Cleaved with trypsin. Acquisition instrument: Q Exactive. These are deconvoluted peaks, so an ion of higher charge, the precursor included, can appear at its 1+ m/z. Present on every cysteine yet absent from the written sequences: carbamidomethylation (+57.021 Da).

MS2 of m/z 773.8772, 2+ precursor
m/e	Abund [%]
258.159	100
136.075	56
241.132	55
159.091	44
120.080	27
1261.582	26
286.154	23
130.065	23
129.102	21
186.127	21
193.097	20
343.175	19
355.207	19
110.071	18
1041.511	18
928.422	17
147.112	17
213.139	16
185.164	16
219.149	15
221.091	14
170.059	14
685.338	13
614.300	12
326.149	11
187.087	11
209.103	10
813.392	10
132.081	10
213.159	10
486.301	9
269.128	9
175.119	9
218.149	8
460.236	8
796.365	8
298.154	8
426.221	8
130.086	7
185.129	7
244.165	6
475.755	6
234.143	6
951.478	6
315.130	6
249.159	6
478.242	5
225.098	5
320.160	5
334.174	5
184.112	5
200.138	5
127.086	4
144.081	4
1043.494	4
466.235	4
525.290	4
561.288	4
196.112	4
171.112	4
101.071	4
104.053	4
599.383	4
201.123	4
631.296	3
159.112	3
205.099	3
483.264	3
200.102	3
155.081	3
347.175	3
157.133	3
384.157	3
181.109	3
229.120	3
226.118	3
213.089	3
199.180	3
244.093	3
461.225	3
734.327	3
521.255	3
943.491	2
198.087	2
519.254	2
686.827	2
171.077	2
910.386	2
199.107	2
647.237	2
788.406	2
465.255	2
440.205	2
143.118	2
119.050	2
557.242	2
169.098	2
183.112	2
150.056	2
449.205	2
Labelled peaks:
mz,ion
147.112,y1+
218.149,y2+
355.207,y3+
483.264,y4+
614.300,y5+
685.338,y6+
813.392,y7+
928.422,y8+
1041.511,y9+
521.255,y9++
1261.582,y11+
631.296,y11++
286.154,b2+
343.175,b3+
129.102,y1-H2O+
130.086,y1-NH3+
200.138,y2-H2O+
201.123,y2-NH3+
465.255,y4-H2O+
466.235,y4-NH3+
796.365,y7-NH3+
258.159,a2+
181.109,internal HA-CO
193.097,internal GY-CO
200.102,internal QA
209.103,internal HA
221.091,internal GY
244.093,internal DQ
315.130,internal DQA
320.160,internal VGY
334.174,internal GYL
101.071,immonium Q
104.053,immonium M
110.071,immonium H
136.075,immonium Y
159.091,immonium W
Peptide candidates:
  WVGYLDQAMQHAK, firm
Mods: none; Chemical formula: C70H103N19O19S; Precursor mass error: +0.0 ppm; Explained intensity: 55%; Neutral mass: 1545.740 Da; Residues whose order the peaks leave open: W1-V2